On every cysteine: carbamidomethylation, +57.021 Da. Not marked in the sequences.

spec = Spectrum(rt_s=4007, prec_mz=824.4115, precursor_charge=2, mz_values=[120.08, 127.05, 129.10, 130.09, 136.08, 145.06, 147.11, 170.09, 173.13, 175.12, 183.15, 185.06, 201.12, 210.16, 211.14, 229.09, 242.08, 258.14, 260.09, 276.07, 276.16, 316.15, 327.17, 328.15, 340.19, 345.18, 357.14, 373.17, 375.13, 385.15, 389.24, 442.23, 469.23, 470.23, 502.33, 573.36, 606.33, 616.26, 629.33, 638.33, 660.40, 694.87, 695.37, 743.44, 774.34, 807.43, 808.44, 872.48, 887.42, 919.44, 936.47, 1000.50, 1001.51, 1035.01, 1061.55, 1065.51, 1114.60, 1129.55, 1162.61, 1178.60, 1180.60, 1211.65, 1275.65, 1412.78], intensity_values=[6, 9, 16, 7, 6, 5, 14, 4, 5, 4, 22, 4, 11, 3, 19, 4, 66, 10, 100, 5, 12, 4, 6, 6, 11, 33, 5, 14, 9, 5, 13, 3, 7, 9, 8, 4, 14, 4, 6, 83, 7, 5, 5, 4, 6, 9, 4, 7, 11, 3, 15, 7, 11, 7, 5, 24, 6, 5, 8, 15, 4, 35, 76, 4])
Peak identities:
ion	m/z
y1	147.11
y2	276.16
y3	389.24
y4	502.33
y5	573.36
y6	660.40
y7	807.43
y8	936.47
y9	1065.51
y10	1178.60
y11	1275.65
y11^2	638.33
y12^2	694.87
b2	145.06
b3	260.09
b4	373.17
b5	470.23
y1-18	129.10
y1-17	130.09
y2-18	258.14
y8-64	872.48
y9-64	1001.51
y10-64	1114.60
y11-64	1211.65
y11-64^2	606.33
y11-18^2	629.33
b2-18	127.05
b3-18	242.08
a4	345.18
a5	442.23
internal LP-28	183.15
internal LP	211.14
internal SDL	316.15
internal PLE	340.19
internal PLEE	469.23
internal PLEEM(ox)	616.26
y12^2 M+1	695.37
Putative peptide: GSDLPLEEM(ox)SALLEK
Chance of being right: 0.99
Mods: oxidation on M9
Chemical formula: C70H118N16O27S
Theoretical neutral mass: 1646.8073 Da
Error: +0.7 ppm
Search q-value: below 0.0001
Taxon: Ectocarpus siliculosus

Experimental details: The sample is from Ectocarpus siliculosus. Recorded for this sample: strain: Ec32; material: histones from isolated nuclei; extract: acid-extracted histones, SDS-PAGE gel band, protease digest. Proteolytic enzyme: trypsin. Recorded with HCD fragmentation (instrument: Q Exactive HF-X).